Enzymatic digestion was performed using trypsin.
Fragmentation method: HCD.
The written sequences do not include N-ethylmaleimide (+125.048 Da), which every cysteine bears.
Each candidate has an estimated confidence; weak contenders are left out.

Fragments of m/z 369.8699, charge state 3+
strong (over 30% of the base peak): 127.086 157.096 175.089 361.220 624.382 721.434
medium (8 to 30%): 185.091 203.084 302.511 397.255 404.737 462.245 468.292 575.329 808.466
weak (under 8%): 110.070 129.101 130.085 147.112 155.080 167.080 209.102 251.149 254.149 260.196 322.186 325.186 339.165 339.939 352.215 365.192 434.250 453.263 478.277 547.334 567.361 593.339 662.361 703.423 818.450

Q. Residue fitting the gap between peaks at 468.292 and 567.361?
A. A residue mass of 99.068, that of valine (V), matches the observed gap of 99.069.

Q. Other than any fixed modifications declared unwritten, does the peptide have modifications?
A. No reportable modification.

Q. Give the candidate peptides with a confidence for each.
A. AMPSPGVAHLK
Confidence: 99%

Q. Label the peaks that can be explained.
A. 127.09: internal-PG-CO, 361.22: y_7²⁺, 721.43: y_7, 175.09: a_2, 157.10: internal-GV, 624.38: y_6, 185.09: internal-PS, 808.47: y_8, 462.25: internal-PGVAH, 575.33: internal-PGVAHL, 468.29: y_4, 397.26: y_3, 302.51: y_9³⁺, 203.08: b_2, 404.74: y_8²⁺, 155.08: internal-PG, 147.11: y_1, 260.20: y_2, 567.36: y_5, 251.15: internal-HL, 453.26: y_9²⁺, 129.10: y_1-H2O, 322.19: internal-AHL, 110.07: H immonium, 365.19: internal-GVAH, 209.10: internal-AH, 130.09: y_1-NH3, 254.15: internal-PGV, 325.19: internal-PGVA, 167.08: internal-PS-H2O, 339.17: internal-PSPG